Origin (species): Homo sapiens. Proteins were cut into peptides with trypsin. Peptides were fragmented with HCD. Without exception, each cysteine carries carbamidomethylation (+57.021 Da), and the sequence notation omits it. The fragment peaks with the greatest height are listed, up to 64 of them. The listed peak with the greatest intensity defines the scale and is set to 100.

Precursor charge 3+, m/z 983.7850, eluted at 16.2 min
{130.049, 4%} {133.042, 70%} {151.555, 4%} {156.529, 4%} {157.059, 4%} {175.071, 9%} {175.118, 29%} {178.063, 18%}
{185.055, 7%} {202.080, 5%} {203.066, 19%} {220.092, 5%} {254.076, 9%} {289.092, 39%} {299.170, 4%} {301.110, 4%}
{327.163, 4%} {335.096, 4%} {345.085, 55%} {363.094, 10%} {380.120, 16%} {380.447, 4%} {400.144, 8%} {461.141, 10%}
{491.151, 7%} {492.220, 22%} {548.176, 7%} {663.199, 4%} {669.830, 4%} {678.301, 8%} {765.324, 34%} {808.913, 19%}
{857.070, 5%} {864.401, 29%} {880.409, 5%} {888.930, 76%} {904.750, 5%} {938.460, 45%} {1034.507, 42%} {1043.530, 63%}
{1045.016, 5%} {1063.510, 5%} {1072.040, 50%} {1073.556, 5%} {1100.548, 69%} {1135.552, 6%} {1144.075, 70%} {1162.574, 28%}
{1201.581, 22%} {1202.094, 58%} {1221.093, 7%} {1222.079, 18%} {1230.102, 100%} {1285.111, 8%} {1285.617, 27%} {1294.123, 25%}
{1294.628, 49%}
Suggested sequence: DSCQGDSGGPLVCRGQLQGLVSWGMER - confident, 99%
Mods: only the fixed ones; Formula: C120H193N39O42S3; Theoretical neutral mass: 2948.3327 Da; Precursor mass error: +0.1 ppm; Explained intensity: 86%; Protein: Kallikrein-14 (KLK14, Q9P0G3); Protein positions: 214-240; Taxon: Homo sapiens
Peaks accounted for: 175.118 y1, 492.220 y4, 678.301 y5, 765.324 y6, 864.401 y7, 1034.507 y9, 1162.574 y10, 808.913 y14++, 888.930 y15++, 938.460 y16++, 1043.530 y18++, 1072.040 y19++, 1100.548 y20++, 1144.075 y21++, 1201.581 y22++, 1230.102 y23++, 1294.123 y24++, 203.066 b2, 363.094 b3, 491.151 b4, 548.176 b5, 663.199 b6, 880.409 y15-NH3++, 1063.510 y19-NH3++, 1135.552 y21-NH3++, 1221.093 y23-H2O++, 1285.111 y24-H2O++, 1285.617 y24-NH3++, 185.055 b2-H2O, 345.085 b3-H2O, 175.071 a2, 335.096 a3, 202.080 int. SGG, 289.092 int. CQ, 299.170 int. GQL, 301.110 int. QGD, 461.141 int. CQGD, 133.042 Imm-C(cam), 1294.628 y24++ M+1